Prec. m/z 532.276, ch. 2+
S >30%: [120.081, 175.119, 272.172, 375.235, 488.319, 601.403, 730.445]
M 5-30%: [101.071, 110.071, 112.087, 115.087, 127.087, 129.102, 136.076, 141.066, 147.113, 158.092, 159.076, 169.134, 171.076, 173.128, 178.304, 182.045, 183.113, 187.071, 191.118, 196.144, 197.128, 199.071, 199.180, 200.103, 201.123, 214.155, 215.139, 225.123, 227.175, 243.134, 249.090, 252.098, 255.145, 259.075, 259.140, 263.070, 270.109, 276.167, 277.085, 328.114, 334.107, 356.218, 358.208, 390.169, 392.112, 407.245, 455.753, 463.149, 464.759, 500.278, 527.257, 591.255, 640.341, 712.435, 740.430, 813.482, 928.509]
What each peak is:
Imm-R-NH3: 112.087
y1-NH3: 158.092
a2: 159.076
internal-VT-CO: 173.128
y1: 175.119
internal-VT-H2O: 183.113
b2: 187.071
internal-LI-CO: 199.180
internal-VT: 201.123
internal-EL-CO: 215.139
internal-EL-H2O: 225.123
internal-LI: 227.175
internal-EL: 243.134
internal-M[+15.9949]E-CO: 249.090
internal-M[+15.9949]E-H2O: 259.075
y2-NH3: 259.140
internal-DM[+15.9949]: 263.070
b3-CH4SO: 270.109
y2: 276.167
internal-M[+15.9949]E: 277.085
b3: 334.107
internal-ELI: 356.218
y3-NH3: 358.208
y3: 375.235
internal-M[+15.9949]EL: 390.169
internal-DM[+15.9949]E: 392.112
b4: 463.149
y4: 488.319
parent-CH4SO²⁺: 500.278
y5: 601.403
y6-H2O: 712.435
y6: 730.445
y7-CH4SO: 813.482
y8-CH4SO: 928.509
Proposed peptide: ADM[+15.9949]ELIVTR, probability 99%
Mods: oxidation on M3
Bond coverage: 7 of 8
Order taken from the database: A1-D2

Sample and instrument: The analysed material came from Scylla paramamosain. Digestion: trypsin. MS instrument: Orbitrap Fusion Lumos | fragmentation: HCD.